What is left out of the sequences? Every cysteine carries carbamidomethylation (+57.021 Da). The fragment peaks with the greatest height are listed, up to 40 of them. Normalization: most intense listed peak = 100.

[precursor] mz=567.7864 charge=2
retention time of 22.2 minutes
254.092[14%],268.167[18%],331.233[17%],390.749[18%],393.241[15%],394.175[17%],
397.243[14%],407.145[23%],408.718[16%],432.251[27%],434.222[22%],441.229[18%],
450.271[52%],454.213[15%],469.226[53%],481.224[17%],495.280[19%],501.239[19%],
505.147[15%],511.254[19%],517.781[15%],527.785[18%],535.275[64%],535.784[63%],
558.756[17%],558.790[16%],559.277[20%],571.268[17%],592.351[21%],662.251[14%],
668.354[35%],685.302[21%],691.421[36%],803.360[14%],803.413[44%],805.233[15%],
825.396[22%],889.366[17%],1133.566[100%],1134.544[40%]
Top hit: AM(+15.99)LHTDGFVK [90%]
Modifications: oxidation on M2
Monoisotopic mass: 1133.5539 Da
Precursor error: +3.8 ppm
Matched intensity: 29%
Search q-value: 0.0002
Source protein: Dihydrolipoyl dehydrogenase (lpdA-2, Q57AY0)
Species: Brucella abortus
Observed mass: 1133.558 Da
Stretches of unproven order: A1-L3, T5-D6, G7-K10
What each peak is: 450.271 -> y4; 803.413 -> y7; 469.226 -> b4; 685.302 -> b6; 268.167 -> b3-CH4SO; 441.229 -> a4; 535.784 -> p-CH4SO²⁺; 558.790 -> p-H2O²⁺; 559.277 -> p-NH3²⁺

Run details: Species sampled: Brucella abortus. The study characterises Mpc, a lipid transport complex with homology to the Mla and Pqi systems, in Brucella abortus, looking at its roles in envelope stress tolerance, macrophage survival and outer membrane vesicle lipid composition. This proteomics dataset is a Strep-tag pull-down of MpcA from a strain carrying chromosomal MpcA-StrepTag, used to identify its interaction partners. enzyme=trypsin. Instrument for these spectra: timsTOF Pro.